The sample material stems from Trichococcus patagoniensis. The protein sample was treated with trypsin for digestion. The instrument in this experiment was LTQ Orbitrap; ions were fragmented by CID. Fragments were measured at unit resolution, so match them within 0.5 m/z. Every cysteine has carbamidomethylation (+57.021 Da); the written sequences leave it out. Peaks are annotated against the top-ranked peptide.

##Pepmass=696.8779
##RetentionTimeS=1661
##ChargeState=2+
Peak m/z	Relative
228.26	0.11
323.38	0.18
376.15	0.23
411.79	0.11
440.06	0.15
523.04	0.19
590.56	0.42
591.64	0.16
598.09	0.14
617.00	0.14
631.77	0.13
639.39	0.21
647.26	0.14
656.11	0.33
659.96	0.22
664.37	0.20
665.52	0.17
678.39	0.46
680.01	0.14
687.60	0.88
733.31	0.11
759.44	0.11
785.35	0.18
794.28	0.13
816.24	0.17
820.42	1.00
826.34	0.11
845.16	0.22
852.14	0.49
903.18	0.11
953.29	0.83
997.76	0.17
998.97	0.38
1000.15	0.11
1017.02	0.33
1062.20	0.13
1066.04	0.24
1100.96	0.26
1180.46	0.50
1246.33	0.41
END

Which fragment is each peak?
687.60: p-H2O²⁺, 953.29: y8, 1180.46: y10, 852.14: y7, 590.56: y10²⁺, 1246.33: b11, 656.11: b6, 376.15: y3, 523.04: b5-H2O, 785.35: b7-H2O, 440.06: b4, 647.26: y11²⁺

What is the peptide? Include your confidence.
VLNLTDM(+15.99)TLTQK
Match probability: 99%

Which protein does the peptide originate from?
Virulence factor (C8U37_12015, A0A2T5ID88), residues 231 to 242.

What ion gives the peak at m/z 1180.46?
m/z 1180.46 is due to y10, that is, the last 10 residues (NLTDMTLTQK), charge 1+.